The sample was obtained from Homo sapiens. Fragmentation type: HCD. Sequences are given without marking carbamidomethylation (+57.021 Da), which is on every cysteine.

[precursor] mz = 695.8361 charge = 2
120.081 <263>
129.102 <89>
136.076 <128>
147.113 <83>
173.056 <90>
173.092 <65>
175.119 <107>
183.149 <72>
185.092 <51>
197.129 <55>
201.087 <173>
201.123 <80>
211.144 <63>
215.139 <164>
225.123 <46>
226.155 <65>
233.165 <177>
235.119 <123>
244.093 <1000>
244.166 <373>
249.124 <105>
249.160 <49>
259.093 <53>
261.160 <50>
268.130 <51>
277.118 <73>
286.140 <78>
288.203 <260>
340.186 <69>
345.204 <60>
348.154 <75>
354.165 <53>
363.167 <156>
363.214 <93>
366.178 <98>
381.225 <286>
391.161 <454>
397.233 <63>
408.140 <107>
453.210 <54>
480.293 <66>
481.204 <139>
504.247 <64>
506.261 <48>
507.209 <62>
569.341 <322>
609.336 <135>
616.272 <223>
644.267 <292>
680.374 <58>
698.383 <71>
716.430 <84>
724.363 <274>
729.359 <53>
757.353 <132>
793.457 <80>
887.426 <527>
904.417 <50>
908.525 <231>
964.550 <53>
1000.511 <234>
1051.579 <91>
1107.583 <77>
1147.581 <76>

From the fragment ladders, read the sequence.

The precursor ion at m/z 695.8361 carries charge 2+, so its neutral mass is 1389.658 Da.

Start at 19.018 (water plus a proton) and follow the y series from the C-terminus:
y1 147.113: +128.095 = K
y2 244.166: +97.053 = P
y3 381.225: +137.059 = H
y4 480.293: +99.068 = V
y5 609.336: +129.043 = E
y6 724.363: +115.027 = D
y7 887.426: +163.063 = Y
y8 1000.511: +113.085 = L/I
y9 1147.581: +147.070 = F
The whole peptide (MH+) lies 243.08 above the last y ion, matching perhaps D + Q, or E + N, or G + W (order unknown)

b series, read from the N-terminus, beginning at a proton (1.007):
b2 244.093: +243.086 = perhaps D + Q, or E + N, or G + W (order unknown)
b3 391.161: +147.068 = F
b4 504.247: +113.086 = L/I

That gives [243.086 Da]FLYDEVHPK; these steps do not settle the rest. L stands for leucine or isoleucine, which have the same mass.

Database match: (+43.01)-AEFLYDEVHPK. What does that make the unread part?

243.086: (+43.01)-AE, 243.086 by calculation
The whole peptide comes to 1389.656 Da, against 1389.658 measured.

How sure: 0.99
Marked peaks: 147.113 y1, 244.166 y2, 381.225 y3, 480.293 y4, 609.336 y5, 724.363 y6, 887.426 y7, 1000.511 y8, 1147.581 y9, 244.093 b2, 391.161 b3, 504.247 b4, 129.102 y1-H2O, 226.155 y2-H2O, 363.214 y3-H2O, 363.167 a3, 233.165 int(FL-CO), 235.119 int(HP), 249.124 int(EF-CO), 261.160 int(FL), 277.118 int(EF), 366.178 int(EVH), 408.140 int(YDE), 481.204 int(DEVH), 507.209 int(YDEV), 120.081 imm(F), 136.076 imm(Y)